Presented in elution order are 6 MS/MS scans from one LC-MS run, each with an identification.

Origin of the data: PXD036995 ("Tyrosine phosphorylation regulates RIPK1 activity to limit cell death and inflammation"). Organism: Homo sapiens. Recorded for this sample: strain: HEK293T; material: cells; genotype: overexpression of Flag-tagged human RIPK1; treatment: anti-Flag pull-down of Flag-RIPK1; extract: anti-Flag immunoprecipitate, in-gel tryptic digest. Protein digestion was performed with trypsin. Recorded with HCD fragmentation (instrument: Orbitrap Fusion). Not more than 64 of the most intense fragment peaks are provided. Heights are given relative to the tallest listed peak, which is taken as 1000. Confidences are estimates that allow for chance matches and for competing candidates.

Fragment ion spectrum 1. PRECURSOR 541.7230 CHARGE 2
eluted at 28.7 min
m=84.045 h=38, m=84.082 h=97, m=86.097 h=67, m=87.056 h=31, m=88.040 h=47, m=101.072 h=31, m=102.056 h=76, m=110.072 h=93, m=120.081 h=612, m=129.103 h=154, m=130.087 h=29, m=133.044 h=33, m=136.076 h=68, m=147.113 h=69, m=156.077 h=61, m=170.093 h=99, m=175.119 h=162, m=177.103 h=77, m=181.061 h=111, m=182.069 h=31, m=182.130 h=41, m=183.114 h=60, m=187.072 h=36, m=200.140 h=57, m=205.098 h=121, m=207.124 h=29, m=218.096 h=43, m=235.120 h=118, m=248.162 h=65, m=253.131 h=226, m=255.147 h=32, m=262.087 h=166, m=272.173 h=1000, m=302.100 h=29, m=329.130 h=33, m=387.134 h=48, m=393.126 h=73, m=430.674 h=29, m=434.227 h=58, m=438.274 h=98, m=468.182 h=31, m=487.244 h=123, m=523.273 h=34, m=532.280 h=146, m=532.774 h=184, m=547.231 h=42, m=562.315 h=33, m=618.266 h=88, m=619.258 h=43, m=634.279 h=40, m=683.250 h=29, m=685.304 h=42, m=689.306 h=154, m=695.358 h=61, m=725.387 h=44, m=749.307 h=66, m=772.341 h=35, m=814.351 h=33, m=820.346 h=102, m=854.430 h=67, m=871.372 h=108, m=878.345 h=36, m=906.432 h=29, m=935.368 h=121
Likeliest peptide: FGEDM(ox)PHPH (prob. 99%)
Calculated mass: 1081.4287 Da
Measured neutral mass: 1081.431 Da
Annotated peaks:
m=84.045 h=38 immonium E-H2O, m=84.082 h=97 n/a, m=86.097 h=67 n/a, m=87.056 h=31 n/a, m=88.040 h=47 immonium D, m=101.072 h=31 n/a, m=102.056 h=76 immonium E, m=110.072 h=93 immonium H, m=120.081 h=612 immonium F, m=129.103 h=154 n/a, m=130.087 h=29 n/a, m=133.044 h=33 n/a, m=136.076 h=68 n/a, m=147.113 h=69 n/a, m=156.077 h=61 y1, m=170.093 h=99 n/a, m=175.119 h=162 n/a, m=177.103 h=77 a2, m=181.061 h=111 n/a, m=182.069 h=31 n/a, m=182.130 h=41 n/a, m=183.114 h=60 n/a, m=187.072 h=36 n/a, m=200.140 h=57 n/a, m=205.098 h=121 b2, m=207.124 h=29 n/a, m=218.096 h=43 n/a, m=235.120 h=118 y2-H2O, m=248.162 h=65 n/a, m=253.131 h=226 y2, m=255.147 h=32 n/a, m=262.087 h=166 n/a, m=272.173 h=1000 n/a, m=302.100 h=29 int GED, m=329.130 h=33 n/a, m=387.134 h=48 n/a, m=393.126 h=73 n/a, m=430.674 h=29 y7-H2O 2+, m=434.227 h=58 n/a, m=438.274 h=98 n/a, m=468.182 h=31 n/a, m=487.244 h=123 y4, m=523.273 h=34 n/a, m=532.280 h=146 n/a, m=532.774 h=184 n/a, m=547.231 h=42 n/a, m=562.315 h=33 n/a, m=618.266 h=88 n/a, m=619.258 h=43 n/a, m=634.279 h=40 y5, m=683.250 h=29 n/a, m=685.304 h=42 y6-CH4SO, m=689.306 h=154 n/a, m=695.358 h=61 n/a, m=725.387 h=44 n/a, m=749.307 h=66 y6, m=772.341 h=35 n/a, m=814.351 h=33 y7-CH4SO, m=820.346 h=102 n/a, m=854.430 h=67 n/a, m=871.372 h=108 y8-CH4SO, m=878.345 h=36 y7, m=906.432 h=29 n/a, m=935.368 h=121 y8

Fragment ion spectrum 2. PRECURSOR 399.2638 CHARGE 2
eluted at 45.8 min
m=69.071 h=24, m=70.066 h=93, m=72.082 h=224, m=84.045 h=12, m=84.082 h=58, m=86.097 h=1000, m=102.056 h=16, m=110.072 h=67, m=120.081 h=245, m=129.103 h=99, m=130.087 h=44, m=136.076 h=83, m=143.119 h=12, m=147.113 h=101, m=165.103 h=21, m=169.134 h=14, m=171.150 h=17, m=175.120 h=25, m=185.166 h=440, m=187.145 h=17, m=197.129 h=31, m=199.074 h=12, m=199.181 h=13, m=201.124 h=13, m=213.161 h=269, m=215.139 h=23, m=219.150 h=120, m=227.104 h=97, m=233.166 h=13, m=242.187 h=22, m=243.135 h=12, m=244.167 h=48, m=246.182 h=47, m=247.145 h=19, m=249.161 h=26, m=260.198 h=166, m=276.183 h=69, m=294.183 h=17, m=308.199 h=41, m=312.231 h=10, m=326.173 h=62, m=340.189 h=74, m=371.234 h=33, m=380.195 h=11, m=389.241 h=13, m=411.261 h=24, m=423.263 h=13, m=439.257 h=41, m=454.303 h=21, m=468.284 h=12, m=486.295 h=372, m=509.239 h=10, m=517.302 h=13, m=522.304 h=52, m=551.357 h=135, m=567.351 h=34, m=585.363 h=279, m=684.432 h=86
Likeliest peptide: IVVPEIK (prob. 99%)
Calculated mass: 796.5058 Da
Measured neutral mass: 796.513 Da
Annotated peaks:
m=69.071 h=24 n/a, m=70.066 h=93 immonium P, m=72.082 h=224 immonium V, m=84.045 h=12 immonium E-H2O, m=84.082 h=58 immonium K-NH3, m=86.097 h=1000 immonium L/I, m=102.056 h=16 immonium E, m=110.072 h=67 n/a, m=120.081 h=245 n/a, m=129.103 h=99 y1-H2O, m=130.087 h=44 y1-NH3, m=136.076 h=83 n/a, m=143.119 h=12 n/a, m=147.113 h=101 y1, m=165.103 h=21 n/a, m=169.134 h=14 int VP-CO, m=171.150 h=17 n/a, m=175.120 h=25 n/a, m=185.166 h=440 a2, m=187.145 h=17 n/a, m=197.129 h=31 int VP, m=199.074 h=12 n/a, m=199.181 h=13 n/a, m=201.124 h=13 n/a, m=213.161 h=269 b2, m=215.139 h=23 int EI-CO, m=219.150 h=120 n/a, m=227.104 h=97 int PE, m=233.166 h=13 n/a, m=242.187 h=22 y2-H2O, m=243.135 h=12 int EI, m=244.167 h=48 n/a, m=246.182 h=47 n/a, m=247.145 h=19 n/a, m=249.161 h=26 n/a, m=260.198 h=166 y2, m=276.183 h=69 n/a, m=294.183 h=17 n/a, m=308.199 h=41 n/a, m=312.231 h=10 b3, m=326.173 h=62 int VPE, m=340.189 h=74 int PEI, m=371.234 h=33 y3-H2O, m=380.195 h=11 n/a, m=389.241 h=13 y3, m=411.261 h=24 n/a, m=423.263 h=13 n/a, m=439.257 h=41 int VPEI, m=454.303 h=21 n/a, m=468.284 h=12 y4-H2O, m=486.295 h=372 y4, m=509.239 h=10 n/a, m=517.302 h=13 n/a, m=522.304 h=52 n/a, m=551.357 h=135 n/a, m=567.351 h=34 y5-H2O, m=585.363 h=279 y5, m=684.432 h=86 y6

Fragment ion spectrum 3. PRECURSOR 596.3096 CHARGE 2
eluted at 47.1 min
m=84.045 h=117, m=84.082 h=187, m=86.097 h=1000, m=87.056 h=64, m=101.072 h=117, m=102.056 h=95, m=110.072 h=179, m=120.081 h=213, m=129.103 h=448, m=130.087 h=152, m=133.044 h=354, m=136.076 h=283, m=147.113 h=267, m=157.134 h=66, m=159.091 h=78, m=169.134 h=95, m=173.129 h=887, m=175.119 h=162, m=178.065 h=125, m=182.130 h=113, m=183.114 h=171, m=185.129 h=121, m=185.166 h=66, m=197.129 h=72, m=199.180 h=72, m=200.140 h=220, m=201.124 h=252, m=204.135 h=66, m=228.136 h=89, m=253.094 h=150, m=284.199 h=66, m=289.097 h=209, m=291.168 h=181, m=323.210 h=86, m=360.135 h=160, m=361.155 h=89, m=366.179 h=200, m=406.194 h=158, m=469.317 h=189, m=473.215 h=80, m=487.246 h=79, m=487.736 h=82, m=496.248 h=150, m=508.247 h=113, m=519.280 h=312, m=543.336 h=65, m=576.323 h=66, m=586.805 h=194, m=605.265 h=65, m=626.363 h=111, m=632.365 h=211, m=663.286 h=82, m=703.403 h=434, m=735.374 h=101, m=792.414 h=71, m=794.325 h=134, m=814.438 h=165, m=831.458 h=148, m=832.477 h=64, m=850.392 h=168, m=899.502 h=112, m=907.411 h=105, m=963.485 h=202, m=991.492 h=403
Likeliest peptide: SIC(cam)QAILDSGK (prob. 99%)
Calculated mass: 1190.5965 Da
Measured neutral mass: 1190.605 Da
Annotated peaks:
m=84.045 h=117 immonium Q-NH3, m=84.082 h=187 immonium K-NH3, m=86.097 h=1000 immonium L/I, m=87.056 h=64 n/a, m=101.072 h=117 immonium Q, m=102.056 h=95 n/a, m=110.072 h=179 n/a, m=120.081 h=213 n/a, m=129.103 h=448 y1-H2O, m=130.087 h=152 y1-NH3, m=133.044 h=354 immonium C(cam), m=136.076 h=283 n/a, m=147.113 h=267 y1, m=157.134 h=66 int AI-CO, m=159.091 h=78 n/a, m=169.134 h=95 n/a, m=173.129 h=887 a2, m=175.119 h=162 n/a, m=178.065 h=125 n/a, m=182.130 h=113 n/a, m=183.114 h=171 b2-H2O, m=185.129 h=121 int AI, m=185.166 h=66 n/a, m=197.129 h=72 n/a, m=199.180 h=72 n/a, m=200.140 h=220 n/a, m=201.124 h=252 b2, m=204.135 h=66 y2, m=228.136 h=89 n/a, m=253.094 h=150 n/a, m=284.199 h=66 n/a, m=289.097 h=209 int C(cam)Q, m=291.168 h=181 y3, m=323.210 h=86 n/a, m=360.135 h=160 int C(cam)QA, m=361.155 h=89 b3, m=366.179 h=200 n/a, m=406.194 h=158 y4, m=469.317 h=189 n/a, m=473.215 h=80 n/a, m=487.246 h=79 y9-H2O 2+, m=487.736 h=82 y9-NH3 2+, m=496.248 h=150 y9 2+, m=508.247 h=113 n/a, m=519.280 h=312 y5, m=543.336 h=65 n/a, m=576.323 h=66 n/a, m=586.805 h=194 n/a, m=605.265 h=65 n/a, m=626.363 h=111 n/a, m=632.365 h=211 y6, m=663.286 h=82 n/a, m=703.403 h=434 y7, m=735.374 h=101 n/a, m=792.414 h=71 n/a, m=794.325 h=134 n/a, m=814.438 h=165 y8-NH3, m=831.458 h=148 y8, m=832.477 h=64 n/a, m=850.392 h=168 n/a, m=899.502 h=112 n/a, m=907.411 h=105 n/a, m=963.485 h=202 n/a, m=991.492 h=403 y9

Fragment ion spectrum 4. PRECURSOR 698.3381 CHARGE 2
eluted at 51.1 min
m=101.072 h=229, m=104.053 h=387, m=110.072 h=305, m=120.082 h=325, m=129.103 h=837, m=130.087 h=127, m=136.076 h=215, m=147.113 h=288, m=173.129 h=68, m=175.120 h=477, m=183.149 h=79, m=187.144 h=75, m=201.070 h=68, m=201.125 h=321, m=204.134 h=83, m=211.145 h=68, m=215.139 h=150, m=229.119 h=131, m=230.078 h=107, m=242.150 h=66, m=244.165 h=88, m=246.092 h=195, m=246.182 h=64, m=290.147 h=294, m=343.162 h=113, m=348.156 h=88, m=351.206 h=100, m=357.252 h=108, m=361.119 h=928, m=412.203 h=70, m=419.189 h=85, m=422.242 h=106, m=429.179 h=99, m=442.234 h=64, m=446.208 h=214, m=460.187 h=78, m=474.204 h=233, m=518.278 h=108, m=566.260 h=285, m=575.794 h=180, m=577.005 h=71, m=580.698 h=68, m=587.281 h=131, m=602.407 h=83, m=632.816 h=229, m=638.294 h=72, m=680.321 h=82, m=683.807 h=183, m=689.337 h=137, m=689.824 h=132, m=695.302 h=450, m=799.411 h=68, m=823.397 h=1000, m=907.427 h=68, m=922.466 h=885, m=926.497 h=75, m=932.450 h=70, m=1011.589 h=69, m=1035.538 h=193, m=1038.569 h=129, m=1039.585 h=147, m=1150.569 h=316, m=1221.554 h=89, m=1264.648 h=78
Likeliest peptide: MNDIVKEFEDR (prob. 99%)
Calculated mass: 1394.6500 Da
Measured neutral mass: 1394.662 Da
Annotated peaks:
m=101.072 h=229 n/a, m=104.053 h=387 immonium M, m=110.072 h=305 n/a, m=120.082 h=325 immonium F, m=129.103 h=837 n/a, m=130.087 h=127 n/a, m=136.076 h=215 n/a, m=147.113 h=288 n/a, m=173.129 h=68 n/a, m=175.120 h=477 y1, m=183.149 h=79 n/a, m=187.144 h=75 n/a, m=201.070 h=68 n/a, m=201.125 h=321 int DI-CO, m=204.134 h=83 n/a, m=211.145 h=68 n/a, m=215.139 h=150 n/a, m=229.119 h=131 int DI, m=230.078 h=107 int ND, m=242.150 h=66 n/a, m=244.165 h=88 n/a, m=246.092 h=195 b2, m=246.182 h=64 n/a, m=290.147 h=294 y2, m=343.162 h=113 int NDI, m=348.156 h=88 y5 2+, m=351.206 h=100 n/a, m=357.252 h=108 n/a, m=361.119 h=928 b3, m=412.203 h=70 y6 2+, m=419.189 h=85 y3, m=422.242 h=106 n/a, m=429.179 h=99 n/a, m=442.234 h=64 int NDIV, m=446.208 h=214 a4, m=460.187 h=78 n/a, m=474.204 h=233 b4, m=518.278 h=108 y8 2+, m=566.260 h=285 y4, m=575.794 h=180 y9 2+, m=577.005 h=71 n/a, m=580.698 h=68 n/a, m=587.281 h=131 n/a, m=602.407 h=83 n/a, m=632.816 h=229 y10 2+, m=638.294 h=72 n/a, m=680.321 h=82 n/a, m=683.807 h=183 n/a, m=689.337 h=137 n/a, m=689.824 h=132 prec-NH3 2+, m=695.302 h=450 y5, m=799.411 h=68 n/a, m=823.397 h=1000 y6, m=907.427 h=68 n/a, m=922.466 h=885 y7, m=926.497 h=75 n/a, m=932.450 h=70 n/a, m=1011.589 h=69 n/a, m=1035.538 h=193 n/a, m=1038.569 h=129 n/a, m=1039.585 h=147 n/a, m=1150.569 h=316 y9, m=1221.554 h=89 b10, m=1264.648 h=78 n/a

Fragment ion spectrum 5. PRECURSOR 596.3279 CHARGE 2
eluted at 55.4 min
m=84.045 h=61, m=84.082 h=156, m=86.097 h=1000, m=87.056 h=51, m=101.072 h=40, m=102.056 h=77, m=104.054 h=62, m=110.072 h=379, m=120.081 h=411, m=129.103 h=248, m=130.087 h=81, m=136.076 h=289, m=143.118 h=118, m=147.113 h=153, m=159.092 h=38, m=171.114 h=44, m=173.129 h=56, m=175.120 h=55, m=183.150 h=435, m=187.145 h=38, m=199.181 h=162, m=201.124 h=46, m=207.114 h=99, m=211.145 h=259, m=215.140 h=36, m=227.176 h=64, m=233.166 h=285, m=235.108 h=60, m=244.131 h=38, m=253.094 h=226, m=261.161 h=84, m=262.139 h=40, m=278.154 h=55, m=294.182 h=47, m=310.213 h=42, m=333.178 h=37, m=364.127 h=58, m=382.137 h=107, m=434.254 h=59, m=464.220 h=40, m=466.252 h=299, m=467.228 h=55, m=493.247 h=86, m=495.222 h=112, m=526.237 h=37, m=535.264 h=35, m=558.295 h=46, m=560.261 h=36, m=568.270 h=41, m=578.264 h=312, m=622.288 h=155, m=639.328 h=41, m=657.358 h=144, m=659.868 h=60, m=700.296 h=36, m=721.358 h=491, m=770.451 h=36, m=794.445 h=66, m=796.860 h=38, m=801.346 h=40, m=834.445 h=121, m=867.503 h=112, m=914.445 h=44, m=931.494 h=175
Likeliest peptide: LFPIVEAM(ox)QK (prob. 99%)
Calculated mass: 1190.6369 Da
Measured neutral mass: 1190.641 Da
Annotated peaks:
m=84.045 h=61 immonium E-H2O, m=84.082 h=156 immonium K-NH3, m=86.097 h=1000 immonium L/I, m=87.056 h=51 n/a, m=101.072 h=40 immonium Q, m=102.056 h=77 immonium E, m=104.054 h=62 immonium M, m=110.072 h=379 n/a, m=120.081 h=411 immonium F, m=129.103 h=248 y1-H2O, m=130.087 h=81 y1-NH3, m=136.076 h=289 n/a, m=143.118 h=118 n/a, m=147.113 h=153 y1, m=159.092 h=38 n/a, m=171.114 h=44 n/a, m=173.129 h=56 n/a, m=175.120 h=55 n/a, m=183.150 h=435 int PI-CO, m=187.145 h=38 n/a, m=199.181 h=162 n/a, m=201.124 h=46 n/a, m=207.114 h=99 n/a, m=211.145 h=259 int PI, m=215.140 h=36 n/a, m=227.176 h=64 n/a, m=233.166 h=285 a2, m=235.108 h=60 n/a, m=244.131 h=38 n/a, m=253.094 h=226 n/a, m=261.161 h=84 b2, m=262.139 h=40 n/a, m=278.154 h=55 n/a, m=294.182 h=47 n/a, m=310.213 h=42 int PIV, m=333.178 h=37 n/a, m=364.127 h=58 n/a, m=382.137 h=107 n/a, m=434.254 h=59 y8-CH4SO 2+, m=464.220 h=40 n/a, m=466.252 h=299 y8 2+, m=467.228 h=55 n/a, m=493.247 h=86 y4, m=495.222 h=112 n/a, m=526.237 h=37 n/a, m=535.264 h=35 n/a, m=558.295 h=46 n/a, m=560.261 h=36 n/a, m=568.270 h=41 n/a, m=578.264 h=312 n/a, m=622.288 h=155 y5, m=639.328 h=41 n/a, m=657.358 h=144 y6-CH4SO, m=659.868 h=60 n/a, m=700.296 h=36 n/a, m=721.358 h=491 y6, m=770.451 h=36 b7, m=794.445 h=66 n/a, m=796.860 h=38 n/a, m=801.346 h=40 n/a, m=834.445 h=121 y7, m=867.503 h=112 y8-CH4SO, m=914.445 h=44 n/a, m=931.494 h=175 y8

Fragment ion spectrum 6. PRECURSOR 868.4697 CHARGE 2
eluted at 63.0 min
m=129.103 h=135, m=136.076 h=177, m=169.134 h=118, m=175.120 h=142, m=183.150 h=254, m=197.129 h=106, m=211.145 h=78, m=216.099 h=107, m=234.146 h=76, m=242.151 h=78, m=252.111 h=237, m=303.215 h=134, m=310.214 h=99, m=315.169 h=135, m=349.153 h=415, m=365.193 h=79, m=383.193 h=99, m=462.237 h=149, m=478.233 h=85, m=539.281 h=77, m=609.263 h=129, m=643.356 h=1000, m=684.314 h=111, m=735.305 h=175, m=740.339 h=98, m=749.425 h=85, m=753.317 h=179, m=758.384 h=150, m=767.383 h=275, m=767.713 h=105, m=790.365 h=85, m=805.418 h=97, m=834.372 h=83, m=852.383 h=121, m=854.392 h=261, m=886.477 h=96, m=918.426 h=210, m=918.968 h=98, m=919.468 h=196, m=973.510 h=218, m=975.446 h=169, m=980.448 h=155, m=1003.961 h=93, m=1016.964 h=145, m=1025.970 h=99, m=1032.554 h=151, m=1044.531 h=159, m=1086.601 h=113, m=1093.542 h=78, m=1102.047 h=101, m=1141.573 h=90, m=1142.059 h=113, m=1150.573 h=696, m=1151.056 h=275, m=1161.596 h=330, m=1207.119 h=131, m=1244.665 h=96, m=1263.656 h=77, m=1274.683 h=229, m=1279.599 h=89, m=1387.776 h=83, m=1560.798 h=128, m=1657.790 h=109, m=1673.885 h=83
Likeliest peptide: YGQLIEINSHSLFSK (prob. 90%)
Calculated mass: 1734.8941 Da
Measured neutral mass: 1734.925 Da
Annotated peaks:
m=129.103 h=135 y1-H2O, m=136.076 h=177 immonium Y, m=169.134 h=118 n/a, m=175.120 h=142 n/a, m=183.150 h=254 n/a, m=197.129 h=106 n/a, m=211.145 h=78 n/a, m=216.099 h=107 n/a, m=234.146 h=76 y2, m=242.151 h=78 n/a, m=252.111 h=237 n/a, m=303.215 h=134 n/a, m=310.214 h=99 n/a, m=315.169 h=135 n/a, m=349.153 h=415 b3, m=365.193 h=79 n/a, m=383.193 h=99 n/a, m=462.237 h=149 b4, m=478.233 h=85 n/a, m=539.281 h=77 n/a, m=609.263 h=129 n/a, m=643.356 h=1000 n/a, m=684.314 h=111 n/a, m=735.305 h=175 n/a, m=740.339 h=98 n/a, m=749.425 h=85 n/a, m=753.317 h=179 n/a, m=758.384 h=150 n/a, m=767.383 h=275 n/a, m=767.713 h=105 n/a, m=790.365 h=85 n/a, m=805.418 h=97 y7, m=834.372 h=83 n/a, m=852.383 h=121 n/a, m=854.392 h=261 n/a, m=886.477 h=96 n/a, m=918.426 h=210 n/a, m=918.968 h=98 n/a, m=919.468 h=196 y8, m=973.510 h=218 n/a, m=975.446 h=169 n/a, m=980.448 h=155 n/a, m=1003.961 h=93 n/a, m=1016.964 h=145 n/a, m=1025.970 h=99 n/a, m=1032.554 h=151 y9, m=1044.531 h=159 n/a, m=1086.601 h=113 n/a, m=1093.542 h=78 n/a, m=1102.047 h=101 n/a, m=1141.573 h=90 n/a, m=1142.059 h=113 n/a, m=1150.573 h=696 n/a, m=1151.056 h=275 n/a, m=1161.596 h=330 y10, m=1207.119 h=131 n/a, m=1244.665 h=96 n/a, m=1263.656 h=77 n/a, m=1274.683 h=229 y11, m=1279.599 h=89 n/a, m=1387.776 h=83 y12, m=1560.798 h=128 n/a, m=1657.790 h=109 n/a, m=1673.885 h=83 n/a